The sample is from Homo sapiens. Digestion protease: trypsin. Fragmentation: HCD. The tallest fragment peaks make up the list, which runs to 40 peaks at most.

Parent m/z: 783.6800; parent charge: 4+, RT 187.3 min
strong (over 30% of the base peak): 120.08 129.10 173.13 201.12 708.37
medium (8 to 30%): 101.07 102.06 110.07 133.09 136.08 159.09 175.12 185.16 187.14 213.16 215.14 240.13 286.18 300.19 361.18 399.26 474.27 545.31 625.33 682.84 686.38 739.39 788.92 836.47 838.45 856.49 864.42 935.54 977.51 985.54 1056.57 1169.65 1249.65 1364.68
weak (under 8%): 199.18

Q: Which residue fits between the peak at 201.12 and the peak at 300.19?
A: The step is 99.07; valine (V) has residue mass 99.07 and matches it.

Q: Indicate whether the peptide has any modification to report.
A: Yes, specifically deamidation on N17.

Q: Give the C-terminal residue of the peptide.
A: That is arginine (R).

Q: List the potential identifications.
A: SLVLDTKDLTIEKVVIN[Deamidated]GQEVKYALGER
Estimated probability: 90%
Lower-ranked matches: nothing close

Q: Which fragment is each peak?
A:
- a2, 173.13
- b2, 201.12
- y6, 708.37
- y12²⁺, 682.84
- y1, 175.12
- Y immonium, 136.08
- y7, 836.47
- b3, 300.19
- internal LV-CO, 185.16
- y12, 1364.68
- internal LT, 215.14
- internal LV, 213.16
- y13²⁺, 739.39
- y5, 545.31
- y11²⁺, 625.33
- internal LT-CO, 187.14
- y14²⁺, 788.92
- b9, 985.54
- E immonium, 102.06
- y15²⁺, 838.45
- y11, 1249.65
- Q immonium, 101.07
- y4, 474.27
- y3, 361.18
- y8, 935.54

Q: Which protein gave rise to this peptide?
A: Leukotriene A-4 hydrolase (LTA4H, P09960), residues 52 to 79.

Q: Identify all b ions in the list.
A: b2, b3 and b9.

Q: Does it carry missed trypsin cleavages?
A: Missed sites: 3, after K7, K13 and K22.

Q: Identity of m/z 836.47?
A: At m/z 836.47: y7, corresponding to the last 7 residues (KYALGER), charge 1+.